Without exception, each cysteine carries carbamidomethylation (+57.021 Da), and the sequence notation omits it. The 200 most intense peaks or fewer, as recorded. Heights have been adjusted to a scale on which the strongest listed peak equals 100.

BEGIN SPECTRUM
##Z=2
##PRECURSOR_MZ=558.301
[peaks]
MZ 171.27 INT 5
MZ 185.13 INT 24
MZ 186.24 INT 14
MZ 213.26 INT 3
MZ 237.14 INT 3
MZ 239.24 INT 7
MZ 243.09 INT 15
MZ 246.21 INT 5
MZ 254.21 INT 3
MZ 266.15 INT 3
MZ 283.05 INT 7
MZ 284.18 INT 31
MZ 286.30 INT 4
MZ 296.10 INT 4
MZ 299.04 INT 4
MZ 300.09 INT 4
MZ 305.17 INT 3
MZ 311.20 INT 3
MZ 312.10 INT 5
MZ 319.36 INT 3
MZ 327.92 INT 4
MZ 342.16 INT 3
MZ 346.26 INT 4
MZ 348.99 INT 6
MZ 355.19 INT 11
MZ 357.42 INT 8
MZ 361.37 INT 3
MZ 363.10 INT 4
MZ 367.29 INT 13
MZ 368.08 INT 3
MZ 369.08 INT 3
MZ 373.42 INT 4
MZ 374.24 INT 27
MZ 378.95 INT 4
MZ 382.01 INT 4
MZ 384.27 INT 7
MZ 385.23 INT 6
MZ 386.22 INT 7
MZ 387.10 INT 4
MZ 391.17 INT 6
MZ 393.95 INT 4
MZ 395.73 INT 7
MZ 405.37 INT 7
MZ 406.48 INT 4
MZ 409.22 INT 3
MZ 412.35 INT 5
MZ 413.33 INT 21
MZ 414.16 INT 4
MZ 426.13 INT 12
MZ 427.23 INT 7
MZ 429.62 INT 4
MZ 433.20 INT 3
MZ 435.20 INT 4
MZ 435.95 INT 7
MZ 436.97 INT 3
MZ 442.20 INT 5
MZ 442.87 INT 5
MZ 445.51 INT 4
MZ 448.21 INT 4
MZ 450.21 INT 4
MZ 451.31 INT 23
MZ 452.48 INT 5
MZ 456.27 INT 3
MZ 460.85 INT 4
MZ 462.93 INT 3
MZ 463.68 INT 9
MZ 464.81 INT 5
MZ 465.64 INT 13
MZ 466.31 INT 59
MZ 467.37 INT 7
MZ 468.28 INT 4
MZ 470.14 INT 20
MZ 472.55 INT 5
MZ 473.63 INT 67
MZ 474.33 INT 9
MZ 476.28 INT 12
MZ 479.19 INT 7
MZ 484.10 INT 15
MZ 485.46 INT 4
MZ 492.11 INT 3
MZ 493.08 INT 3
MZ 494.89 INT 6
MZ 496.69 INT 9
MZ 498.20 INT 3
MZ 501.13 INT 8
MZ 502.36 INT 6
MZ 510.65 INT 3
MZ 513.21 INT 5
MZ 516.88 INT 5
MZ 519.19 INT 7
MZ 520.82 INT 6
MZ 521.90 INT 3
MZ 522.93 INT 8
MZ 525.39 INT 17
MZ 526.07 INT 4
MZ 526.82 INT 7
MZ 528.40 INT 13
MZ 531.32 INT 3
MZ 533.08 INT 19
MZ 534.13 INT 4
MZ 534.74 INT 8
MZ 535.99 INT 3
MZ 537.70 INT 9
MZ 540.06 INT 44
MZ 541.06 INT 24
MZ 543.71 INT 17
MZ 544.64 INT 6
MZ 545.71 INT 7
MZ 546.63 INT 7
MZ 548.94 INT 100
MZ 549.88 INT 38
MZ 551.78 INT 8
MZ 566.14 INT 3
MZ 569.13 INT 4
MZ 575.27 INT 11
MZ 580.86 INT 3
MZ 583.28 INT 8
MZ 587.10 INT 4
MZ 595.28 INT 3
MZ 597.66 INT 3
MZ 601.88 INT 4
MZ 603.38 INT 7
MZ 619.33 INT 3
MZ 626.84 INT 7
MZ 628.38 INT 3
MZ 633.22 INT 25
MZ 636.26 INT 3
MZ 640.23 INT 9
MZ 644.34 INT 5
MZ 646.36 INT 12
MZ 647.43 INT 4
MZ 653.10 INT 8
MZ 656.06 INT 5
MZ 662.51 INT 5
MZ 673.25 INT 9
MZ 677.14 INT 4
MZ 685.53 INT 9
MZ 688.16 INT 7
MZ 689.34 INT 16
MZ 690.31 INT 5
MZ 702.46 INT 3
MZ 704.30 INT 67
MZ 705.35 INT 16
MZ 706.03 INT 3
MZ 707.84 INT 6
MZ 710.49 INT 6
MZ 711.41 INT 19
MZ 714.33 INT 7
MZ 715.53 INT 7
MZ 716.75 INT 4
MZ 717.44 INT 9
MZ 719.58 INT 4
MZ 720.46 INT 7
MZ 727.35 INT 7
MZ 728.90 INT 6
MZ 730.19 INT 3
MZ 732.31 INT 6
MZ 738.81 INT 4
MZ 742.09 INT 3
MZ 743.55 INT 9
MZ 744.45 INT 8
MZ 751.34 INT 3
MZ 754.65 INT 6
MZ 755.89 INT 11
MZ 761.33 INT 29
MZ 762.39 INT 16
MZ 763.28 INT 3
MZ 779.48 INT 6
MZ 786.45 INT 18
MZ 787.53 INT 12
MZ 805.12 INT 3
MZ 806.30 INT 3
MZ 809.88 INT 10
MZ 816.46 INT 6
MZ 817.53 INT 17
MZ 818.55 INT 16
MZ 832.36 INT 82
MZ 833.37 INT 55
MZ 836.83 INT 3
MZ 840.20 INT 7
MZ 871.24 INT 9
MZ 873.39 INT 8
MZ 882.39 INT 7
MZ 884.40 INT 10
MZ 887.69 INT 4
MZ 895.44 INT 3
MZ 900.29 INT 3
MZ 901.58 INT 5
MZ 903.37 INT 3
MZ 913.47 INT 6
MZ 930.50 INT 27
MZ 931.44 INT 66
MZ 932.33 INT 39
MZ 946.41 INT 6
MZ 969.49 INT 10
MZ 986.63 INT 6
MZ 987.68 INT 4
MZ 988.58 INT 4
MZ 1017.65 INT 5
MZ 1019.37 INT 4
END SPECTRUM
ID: ALVADIQEEK
Confidence: 0.99
PTMs: none | Calculated monoisotopic mass: 1114.5870 Da | Cleavages seen: 8 of 9 | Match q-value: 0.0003 | From protein: MBD domain-containing protein (KP509_14G023800, A0A8T2T6B2) | Residues: 388-397 | Protein's organism: Ceratopteris richardii | Observed mass: 1114.587 Da
Ion assignments:
185.13,b2
266.15,b3-H2O
284.18,b3
355.19,b4
466.31,y8 2+
470.14,b5
522.93,y9 2+
548.94,prec-H2O 2+
583.28,b6
646.36,y5
647.43,y5 M+1
711.41,b7
761.33,y6
762.39,y6 M+1
832.36,y7
833.37,y7 M+1
913.47,y8-H2O
931.44,y8
932.33,y8 M+1
969.49,b9

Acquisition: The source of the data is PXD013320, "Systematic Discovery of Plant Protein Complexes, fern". Biological source: Ceratopteris richardii. Experimental condition: run type: fraction series; material: frond extract; extract: native extract, size exclusion chromatography. The protein sample was treated with trypsin for digestion. The spectra were recorded on Orbitrap Fusion. The fragment scans are low resolution (about ±0.5 m/z).